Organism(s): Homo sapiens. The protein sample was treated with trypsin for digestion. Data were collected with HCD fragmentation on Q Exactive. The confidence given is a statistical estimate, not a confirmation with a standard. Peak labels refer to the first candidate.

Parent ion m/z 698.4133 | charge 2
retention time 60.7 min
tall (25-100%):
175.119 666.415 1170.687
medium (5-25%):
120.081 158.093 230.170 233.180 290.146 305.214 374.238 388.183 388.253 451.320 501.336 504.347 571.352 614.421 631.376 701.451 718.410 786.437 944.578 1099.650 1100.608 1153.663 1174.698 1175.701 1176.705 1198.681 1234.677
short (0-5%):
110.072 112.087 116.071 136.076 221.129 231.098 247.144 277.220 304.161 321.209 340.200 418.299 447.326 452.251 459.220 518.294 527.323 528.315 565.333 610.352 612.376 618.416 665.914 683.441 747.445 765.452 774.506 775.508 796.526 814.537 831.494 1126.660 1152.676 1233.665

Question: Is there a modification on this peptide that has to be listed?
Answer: Yes, specifically a TMTpro tag on the N-terminus and oxidation on M1.

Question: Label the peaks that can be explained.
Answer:
  175.12 y1
  304.16 y2
  518.29 y4
  631.38 y5
  718.41 y6
  831.49 y7
  944.58 y8
  452.25 b1
  565.33 b2
  765.45 b4
  158.09 y1-NH3
  388.18 y3-NH3
  501.34 b2-CH4SO
  614.42 b3-CH4SO
  701.45 b4-CH4SO
  747.45 b4-H2O
  814.54 b5-CH4SO
  666.42 precursor-CH4SO(2+)
  112.09 immonium R-NH3
  305.21 tag ion

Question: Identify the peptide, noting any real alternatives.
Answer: [TMTpro]-M[Oxidation]LISILTER
How sure: 0.99
Next best: nothing close

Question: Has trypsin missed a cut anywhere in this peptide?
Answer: No missed cleavages.

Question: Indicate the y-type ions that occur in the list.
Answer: y1, y2, y4, y5, y6, y7 and y8.

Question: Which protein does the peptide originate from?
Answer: Annexin A3 (ANXA3, P12429), residues 40 to 48.

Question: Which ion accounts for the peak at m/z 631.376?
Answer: The ion y5 gives the peak at m/z 631.376; it corresponds to the last 5 residues (ILTER), charge 1+.